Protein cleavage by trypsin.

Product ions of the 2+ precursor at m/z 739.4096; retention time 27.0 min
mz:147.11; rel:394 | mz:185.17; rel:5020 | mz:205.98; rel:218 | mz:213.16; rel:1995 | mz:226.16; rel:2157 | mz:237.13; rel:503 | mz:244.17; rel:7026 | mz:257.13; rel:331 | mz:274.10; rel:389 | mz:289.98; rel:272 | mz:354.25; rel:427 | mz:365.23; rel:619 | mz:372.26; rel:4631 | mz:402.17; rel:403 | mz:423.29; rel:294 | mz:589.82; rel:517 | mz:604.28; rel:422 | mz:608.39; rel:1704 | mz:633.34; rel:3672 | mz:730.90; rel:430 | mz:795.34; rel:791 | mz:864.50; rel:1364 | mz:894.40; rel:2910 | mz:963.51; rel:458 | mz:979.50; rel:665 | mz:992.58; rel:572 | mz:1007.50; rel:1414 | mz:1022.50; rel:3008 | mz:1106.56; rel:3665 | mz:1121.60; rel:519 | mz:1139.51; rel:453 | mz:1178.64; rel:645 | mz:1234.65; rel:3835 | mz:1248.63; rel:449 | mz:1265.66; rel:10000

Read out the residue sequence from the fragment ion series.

From precursor m/z 739.4096 and charge 2+, the neutral mass comes to 1476.805 Da.

From the C-terminus, the y series, with water plus one proton (19.018) as its origin:
y1 147.11: +128.09 = K
y2 244.17: +97.06 = P
y3 372.26: +128.09 = K
y5 608.39: +236.13 = perhaps H + V (order unknown)
y7 864.50: +256.11 = perhaps Q + Q
y8 992.58: +128.08 = Q
y? 1178.64: +186.06 = perhaps W, or A + D, or E + G (order unknown)
y? 1265.66: +87.02 = S
Gap from the last y ion to MH+: 212.15 = perhaps L/I + V (order unknown)

b ladder, read from the N-terminal end, beginning with a proton (1.007):
b2 213.16: +212.15 = perhaps L/I + V (order unknown)
b? 1007.50: +794.34 = a gap that this step does not resolve
b? 1106.56: +99.06 = V
b? 1234.65: +128.09 = K
Mass difference, last b ion to MH+ minus H2O: 225.15 = perhaps K + P (order unknown)

Joining the ladders at b 1007.50 and y 608.39: 137.07 = H

Result: {212.15}S{186.06}Q{256.11}HVKPK, incomplete where a mass is shown.

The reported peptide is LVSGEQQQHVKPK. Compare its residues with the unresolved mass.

212.15 Da is LV, whose residues add up to 212.152.
186.06 Da is GE, whose residues add up to 186.064.
256.11 Da is QQ, whose residues add up to 256.117.
The peptide's calculated mass is 1476.805 Da.

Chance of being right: 99%
Peak assignments:
ion	m/z
y1	147.11
a2	185.17
b2	213.16
y2-H2O	226.16
HV internal	237.13
y2	244.17
QQ internal	257.13
SGE internal	274.10
y3-H2O	354.25
HVK internal	365.23
y3	372.26
y10++	589.82
y5	608.39
y11++	633.34
precursor-NH3++	730.90
y7	864.50
a9	979.50
y8	992.58
b9	1007.50
b10	1106.56
y9	1121.60
y10	1178.64
b11	1234.65
y11-NH3	1248.63
y11	1265.66